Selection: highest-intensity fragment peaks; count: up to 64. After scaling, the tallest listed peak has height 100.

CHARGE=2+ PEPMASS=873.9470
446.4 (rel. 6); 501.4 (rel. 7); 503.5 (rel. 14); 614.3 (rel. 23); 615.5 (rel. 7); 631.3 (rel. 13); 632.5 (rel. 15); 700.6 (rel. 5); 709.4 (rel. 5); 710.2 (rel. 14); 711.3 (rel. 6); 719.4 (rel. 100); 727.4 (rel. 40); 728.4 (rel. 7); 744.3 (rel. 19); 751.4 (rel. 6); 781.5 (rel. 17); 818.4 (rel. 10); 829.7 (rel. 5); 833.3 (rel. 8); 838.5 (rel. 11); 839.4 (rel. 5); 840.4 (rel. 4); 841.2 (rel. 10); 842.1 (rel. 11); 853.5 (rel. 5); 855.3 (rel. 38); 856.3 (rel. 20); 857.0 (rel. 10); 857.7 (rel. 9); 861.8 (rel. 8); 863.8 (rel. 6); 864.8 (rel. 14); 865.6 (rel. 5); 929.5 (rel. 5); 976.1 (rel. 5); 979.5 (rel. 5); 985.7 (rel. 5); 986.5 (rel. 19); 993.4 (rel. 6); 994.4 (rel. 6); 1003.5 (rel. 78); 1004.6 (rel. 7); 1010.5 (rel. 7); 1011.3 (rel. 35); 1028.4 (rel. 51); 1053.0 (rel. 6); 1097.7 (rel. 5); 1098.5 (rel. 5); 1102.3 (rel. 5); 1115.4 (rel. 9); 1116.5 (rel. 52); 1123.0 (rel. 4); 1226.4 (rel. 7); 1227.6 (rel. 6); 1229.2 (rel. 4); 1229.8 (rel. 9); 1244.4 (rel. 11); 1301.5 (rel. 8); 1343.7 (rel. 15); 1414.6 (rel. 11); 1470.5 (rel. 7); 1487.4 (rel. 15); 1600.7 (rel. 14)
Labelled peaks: y3+ at 446.4, y4+ at 503.5, y5+ at 632.5, y6+ at 719.4, y7+ at 818.4, y9+ at 1003.5, y10+ at 1116.5, y11+ at 1229.8, y12+ at 1343.7, y13+ at 1414.6, y14++ at 781.5, y15++ at 838.5, b6+ at 631.3, b7+ at 744.3, b9+ at 929.5, b10+ at 1028.4, b11+ at 1115.4, b12+ at 1244.4, b13+ at 1301.5, b14+ at 1487.4, b15+ at 1600.7, y9-NH3+ at 986.5, b7-NH3+ at 727.4, b8-NH3+ at 855.3, b10-H2O+ at 1010.5, b10-NH3+ at 1011.3, b12-H2O+ at 1226.4, b14-NH3+ at 1470.5, b6-NH3+ or y5-H2O+ at 614.3, precursor-H2O++ at 864.8, b7-NH3+ M+1 at 728.4, b8-NH3+ M+1 at 856.3, y9+ M+1 at 1004.6
Putative peptide: ANM[Oxidation]ANLIQGVSEGWIK, probability 0.99
Monoisotopic mass: 1745.8771 Da; Matched intensity: 78%; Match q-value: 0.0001; Order not fixed by the main ion series: Q8-G9

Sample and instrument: The study covers Bathymodiolus thermophilus and Bathymodiolus azoricus. Recorded for this sample: material: gill tissue. For digestion, trypsin was used. MS2 resolution: low (0.5 m/z tolerance).